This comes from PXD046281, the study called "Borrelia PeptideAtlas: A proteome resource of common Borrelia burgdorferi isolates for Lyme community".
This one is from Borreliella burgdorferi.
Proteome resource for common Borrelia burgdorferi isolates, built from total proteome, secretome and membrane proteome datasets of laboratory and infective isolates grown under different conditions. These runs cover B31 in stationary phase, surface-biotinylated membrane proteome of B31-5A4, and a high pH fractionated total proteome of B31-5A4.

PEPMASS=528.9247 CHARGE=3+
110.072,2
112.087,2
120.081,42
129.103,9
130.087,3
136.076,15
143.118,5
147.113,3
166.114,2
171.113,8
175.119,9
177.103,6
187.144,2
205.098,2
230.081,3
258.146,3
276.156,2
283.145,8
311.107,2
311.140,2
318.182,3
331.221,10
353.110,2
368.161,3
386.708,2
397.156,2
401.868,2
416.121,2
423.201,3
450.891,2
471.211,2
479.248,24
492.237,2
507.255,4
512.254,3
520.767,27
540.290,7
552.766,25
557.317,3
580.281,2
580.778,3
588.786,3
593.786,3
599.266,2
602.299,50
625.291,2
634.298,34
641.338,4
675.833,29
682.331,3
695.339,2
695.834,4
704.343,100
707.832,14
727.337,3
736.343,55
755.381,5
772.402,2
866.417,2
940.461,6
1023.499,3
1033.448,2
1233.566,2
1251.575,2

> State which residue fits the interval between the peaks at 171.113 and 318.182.
The gap equals 147.069 and corresponds to phenylalanine (F), which has a residue mass of 147.068.

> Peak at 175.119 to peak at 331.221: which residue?
Difference 156.102, in line with arginine (R) (residue mass 156.101).

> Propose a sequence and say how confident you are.
LGFYM(+15.99)GQNTPERR (confidence 99%)

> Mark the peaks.
112.09 Imm-R-NH3, 120.08 Imm-F, 136.08 Imm-Y, 143.12 a2, 166.11 y2++, 171.11 b2, 175.12 y1, 177.10 internal-GF-CO, 205.10 internal-GF, 283.15 internal-FY-CO, 311.11 internal-YM(+15.99), 311.14 internal-FY, 318.18 b3, 331.22 y2, 368.16 internal-GFY, 386.71 y6++, 423.20 y10+++, 479.25 y8++, 520.77 y9-CH4SO++, 540.29 y4-NH3, 552.77 y9++, 557.32 y4, 602.30 y10-CH4SO++, 625.29 y10-H2O++, 634.30 y10++, 641.34 y5-NH3, 675.83 y11-CH4SO++, 704.34 y12-CH4SO++, 707.83 y11++, 727.34 y12-H2O++, 736.34 y12++, 755.38 y6-NH3, 772.40 y6, 940.46 y8-NH3